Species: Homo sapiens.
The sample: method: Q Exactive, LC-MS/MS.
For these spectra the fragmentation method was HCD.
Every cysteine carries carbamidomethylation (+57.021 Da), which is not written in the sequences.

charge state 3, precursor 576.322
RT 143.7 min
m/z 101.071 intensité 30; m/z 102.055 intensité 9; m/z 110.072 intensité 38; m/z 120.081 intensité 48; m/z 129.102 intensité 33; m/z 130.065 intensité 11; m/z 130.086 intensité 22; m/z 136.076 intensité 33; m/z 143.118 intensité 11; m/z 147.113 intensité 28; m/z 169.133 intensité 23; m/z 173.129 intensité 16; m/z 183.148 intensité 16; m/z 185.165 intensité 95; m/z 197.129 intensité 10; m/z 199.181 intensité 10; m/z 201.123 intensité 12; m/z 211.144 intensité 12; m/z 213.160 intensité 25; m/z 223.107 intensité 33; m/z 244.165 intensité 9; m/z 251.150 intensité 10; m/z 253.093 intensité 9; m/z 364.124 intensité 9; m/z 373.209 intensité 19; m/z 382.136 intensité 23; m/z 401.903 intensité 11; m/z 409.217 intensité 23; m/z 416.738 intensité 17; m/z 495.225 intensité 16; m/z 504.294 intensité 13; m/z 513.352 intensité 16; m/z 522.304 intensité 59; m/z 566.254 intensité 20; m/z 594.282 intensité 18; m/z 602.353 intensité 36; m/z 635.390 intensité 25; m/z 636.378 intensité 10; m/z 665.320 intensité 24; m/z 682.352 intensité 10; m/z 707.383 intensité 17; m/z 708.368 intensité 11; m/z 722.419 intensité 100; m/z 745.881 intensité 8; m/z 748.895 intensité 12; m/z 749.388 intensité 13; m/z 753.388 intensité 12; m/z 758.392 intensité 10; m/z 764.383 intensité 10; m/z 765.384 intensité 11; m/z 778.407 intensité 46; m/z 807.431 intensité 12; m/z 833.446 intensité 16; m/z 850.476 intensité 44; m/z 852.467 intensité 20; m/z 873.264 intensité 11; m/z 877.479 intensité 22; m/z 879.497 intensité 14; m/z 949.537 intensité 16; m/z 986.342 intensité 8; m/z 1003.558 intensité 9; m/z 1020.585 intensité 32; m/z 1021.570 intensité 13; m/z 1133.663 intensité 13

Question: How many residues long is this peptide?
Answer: 15 residues.

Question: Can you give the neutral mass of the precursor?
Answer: (m/z − 1.00728) × 3 = 1725.944 Da.

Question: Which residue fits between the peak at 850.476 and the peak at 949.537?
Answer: The peaks are 99.061 apart, matching valine (V) with residue mass 99.068.

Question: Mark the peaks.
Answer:
y3: 409.217
y4: 522.304
y5: 635.390
y6: 722.419
y7: 850.476
y8: 949.537
y9: 1020.585
y10: 1133.663
y14(2+): 807.431
b2: 213.160
b5: 594.282
b6: 707.383
b7: 778.407
b8: 877.479
y4-18: 504.294
y7-17: 833.446
y7-18(2+): 416.738
y9-17: 1003.558
y13-18(2+): 748.895
y13-17(2+): 749.388
a2: 185.165
internal-SL-28: 173.129
internal-SL: 201.123
internal-HL: 251.150
internal-DH: 253.093
internal-EDH-18: 364.124
internal-EDH: 382.136
imm(Q): 101.071
imm(E): 102.055
imm(H): 110.072
imm(Y): 136.076

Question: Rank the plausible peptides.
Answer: LVEDHLAVQSLIRAY - secure